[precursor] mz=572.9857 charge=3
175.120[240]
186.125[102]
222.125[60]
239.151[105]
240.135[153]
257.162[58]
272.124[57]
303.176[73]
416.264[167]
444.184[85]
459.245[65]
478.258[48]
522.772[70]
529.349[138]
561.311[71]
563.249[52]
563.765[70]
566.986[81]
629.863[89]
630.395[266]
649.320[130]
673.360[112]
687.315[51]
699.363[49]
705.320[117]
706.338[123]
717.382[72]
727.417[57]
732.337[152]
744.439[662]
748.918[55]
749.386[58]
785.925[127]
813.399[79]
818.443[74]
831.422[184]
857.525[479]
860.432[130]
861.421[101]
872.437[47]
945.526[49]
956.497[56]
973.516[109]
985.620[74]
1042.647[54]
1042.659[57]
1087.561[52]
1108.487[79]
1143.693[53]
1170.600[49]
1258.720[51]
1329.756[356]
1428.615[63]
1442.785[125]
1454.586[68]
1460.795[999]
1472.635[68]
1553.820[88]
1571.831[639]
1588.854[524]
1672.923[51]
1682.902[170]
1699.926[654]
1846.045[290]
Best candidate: KQMADTGKLNTLLQR
Posterior probability: 99%
Runners-up: nothing close
Formula: C72H129N23O23S | Calculated monoisotopic mass: 1715.9352 Da | Precursor error: +0.0 ppm | Matched intensity: 66% | Backbone bonds with an ion: 14 of 14 | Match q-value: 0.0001 | Protein: Heterogeneous nuclear ribonucleoprotein U (HNRNPU, Q00839) | Taxon: Homo sapiens | Neutral mass: 1715.935 Da
Fragment annotation:
m/z 175.120: y_1 +R
m/z 303.176: y_2 +Q
m/z 416.264: y_3 +L
m/z 529.349: y_4 +L
m/z 630.395: y_5 +T
m/z 744.439: y_6 +N
m/z 857.525: y_7 +L
m/z 985.620: y_8 +K
m/z 1042.647: y_9 +G
m/z 1143.693: y_10 +T
m/z 1258.720: y_11 +D
m/z 629.863: y_11^2
m/z 1329.756: y_12 +A
m/z 1460.795: y_13 +M
m/z 1588.854: y_14 +Q
m/z 257.162: b_2 +KQ
m/z 459.245: b_4 +MA
m/z 732.337: b_7 +DTG
m/z 860.432: b_8 +K
m/z 973.516: b_9 +L
m/z 1087.561: b_10 +N
m/z 727.417: y_6-NH3
m/z 1442.785: y_13-H2O
m/z 1571.831: y_14-NH3
m/z 785.925: y_14-H2O^2
m/z 239.151: b_2-H2O
m/z 240.135: b_2-NH3
m/z 956.497: b_9-NH3
m/z 478.258: b_9-H2O^2
m/z 1170.600: b_11-H2O
m/z 945.526: a_9
m/z 566.986: precursor-H2O^3
m/z 186.125: internal-GK

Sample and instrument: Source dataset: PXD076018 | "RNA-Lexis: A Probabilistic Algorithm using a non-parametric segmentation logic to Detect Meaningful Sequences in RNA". The sample under study is from Homo sapiens. The protein sample was treated with trypsin for digestion. Measurements were performed with Orbitrap Exploris 480 as the instrument. The peak lists were processed by MaxQuant, which moves fragments of known charge to their 1+ m/z.